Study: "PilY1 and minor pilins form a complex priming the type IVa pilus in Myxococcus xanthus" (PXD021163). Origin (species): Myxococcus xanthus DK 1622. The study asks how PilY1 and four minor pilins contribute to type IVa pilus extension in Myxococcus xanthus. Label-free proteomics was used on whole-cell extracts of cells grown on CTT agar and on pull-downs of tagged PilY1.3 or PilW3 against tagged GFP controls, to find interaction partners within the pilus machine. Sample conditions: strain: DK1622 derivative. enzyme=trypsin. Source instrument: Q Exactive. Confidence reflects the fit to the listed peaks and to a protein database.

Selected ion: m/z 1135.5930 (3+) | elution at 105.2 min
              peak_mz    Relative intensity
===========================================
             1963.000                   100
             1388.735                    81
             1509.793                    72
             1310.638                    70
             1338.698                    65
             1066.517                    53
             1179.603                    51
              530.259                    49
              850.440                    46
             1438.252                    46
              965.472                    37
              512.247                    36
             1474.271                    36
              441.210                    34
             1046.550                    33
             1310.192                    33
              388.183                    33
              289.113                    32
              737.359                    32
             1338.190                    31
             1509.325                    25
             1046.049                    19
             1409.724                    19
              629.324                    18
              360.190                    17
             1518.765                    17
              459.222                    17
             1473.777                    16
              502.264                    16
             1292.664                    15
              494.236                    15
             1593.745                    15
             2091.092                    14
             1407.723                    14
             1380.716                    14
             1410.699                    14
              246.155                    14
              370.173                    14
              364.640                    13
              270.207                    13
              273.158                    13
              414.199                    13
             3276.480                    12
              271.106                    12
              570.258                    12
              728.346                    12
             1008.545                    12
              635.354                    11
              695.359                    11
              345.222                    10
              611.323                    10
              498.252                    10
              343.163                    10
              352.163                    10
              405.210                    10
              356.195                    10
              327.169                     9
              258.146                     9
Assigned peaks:
* 405.210 = y3
* 737.359 = y6
* 850.440 = y7
* 965.472 = y8
* 1066.517 = y9
* 1179.603 = y10
* 1310.638 = y11
* 1409.724 = y12
* 1963.000 = y17
* 2091.092 = y18
* 1046.049 = y18^2
* 1338.190 = y25^2
* 1388.735 = y26^2
* 1438.252 = y27^2
* 1473.777 = y28^2
* 289.113 = b4
* 388.183 = b5
* 459.222 = b6
* 530.259 = b7
* 629.324 = b8
* 271.106 = b4-H2O
* 370.173 = b5-H2O
* 441.210 = b6-H2O
* 512.247 = b7-H2O
* 611.323 = b8-H2O
* 360.190 = a5
* 502.264 = a7
* 258.146 = internal VTG
* 356.195 = internal QNL
* 414.199 = internal DIQG
* 1046.550 = y18^2 isotope
* 1338.698 = y25^2 isotope
* 1474.271 = y28^2 isotope
Putative peptide: SSGGVAAVTGGNASVVKPQNLTVMLTDIQGFTER
Conf.: very likely, 90%
Modifications: none; Elemental formula: C145H242N42O50S; Precursor mass error: +4.9 ppm; Matched intensity: 73%; Cleavages seen: 16 of 33; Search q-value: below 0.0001; Order not fixed by the main ion series: S1-G4, G10-V16, P18-T22, Q29-F31, T32-R34